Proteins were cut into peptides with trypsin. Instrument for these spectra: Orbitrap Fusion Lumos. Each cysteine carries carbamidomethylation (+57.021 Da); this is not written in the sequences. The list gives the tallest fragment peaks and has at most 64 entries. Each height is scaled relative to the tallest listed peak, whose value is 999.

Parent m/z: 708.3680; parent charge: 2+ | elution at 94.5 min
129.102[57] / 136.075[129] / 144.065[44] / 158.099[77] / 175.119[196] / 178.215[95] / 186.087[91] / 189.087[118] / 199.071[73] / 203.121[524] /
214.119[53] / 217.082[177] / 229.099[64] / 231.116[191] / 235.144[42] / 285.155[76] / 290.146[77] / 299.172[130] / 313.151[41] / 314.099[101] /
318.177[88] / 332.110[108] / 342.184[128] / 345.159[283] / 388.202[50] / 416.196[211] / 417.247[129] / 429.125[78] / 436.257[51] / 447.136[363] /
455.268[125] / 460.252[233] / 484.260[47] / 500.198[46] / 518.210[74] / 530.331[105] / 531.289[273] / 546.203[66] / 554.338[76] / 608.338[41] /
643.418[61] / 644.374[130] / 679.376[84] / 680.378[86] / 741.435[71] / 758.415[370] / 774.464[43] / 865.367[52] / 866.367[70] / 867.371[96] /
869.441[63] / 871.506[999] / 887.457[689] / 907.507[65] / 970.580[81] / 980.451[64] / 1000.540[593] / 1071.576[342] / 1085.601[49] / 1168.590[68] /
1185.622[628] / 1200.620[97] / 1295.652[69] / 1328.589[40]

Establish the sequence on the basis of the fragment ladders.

A precursor at m/z 708.3680 with charge 2+ means a neutral mass of 1414.721 Da.

For the y series, read from the C-terminus and start from water plus a proton (19.018):
y1 175.119: +156.101 = R
y2 290.146: +115.027 = D
y4 460.252: +170.106 = a gap that could be A + V, or G + L/I
y5 531.289: +71.037 = A
y6 644.374: +113.085 = L/I
y7 758.415: +114.041 = N
y8 887.457: +129.042 = E
y9 1000.540: +113.083 = L/I
y10 1071.576: +71.036 = A
y11 1185.622: +114.046 = N
Subtract the last y ion from the whole peptide (MH+): 230.11 = a gap that could be E + T, or M + V

With a proton (1.007) as the starting point, the b ladder from the N-terminus reads:
b2 231.116: +230.109 = a gap that could be E + T, or M + V
b3 345.159: +114.043 = N
b4 416.196: +71.037 = A

Sequence with mass gaps: [gap 230.109]NALENLA[gap 170.106]DR. Leu and Ile weigh the same, so both are written L.

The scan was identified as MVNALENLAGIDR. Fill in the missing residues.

MV weighs 230.109, for the gap of 230.109.
GI weighs 170.106, for the gap of 170.106.
Whole peptide: calculated 1414.724 Da, measured 1414.721.

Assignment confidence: confident
Peaks accounted for: 175.12 is y1, 186.09 is int NA, 203.12 is a2, 214.12 is int VN, 231.12 is b2, 285.16 is int VNA, 290.15 is y2, 299.17 is int NAL, 345.16 is b3, 388.20 is a4, 416.20 is b4, 460.25 is y4, 531.29 is y5, 644.37 is y6, 758.42 is y7, 869.44 is y8-H2O, 887.46 is y8, 1000.54 is y9, 1071.58 is y10, 1168.59 is y11-NH3, 1185.62 is y11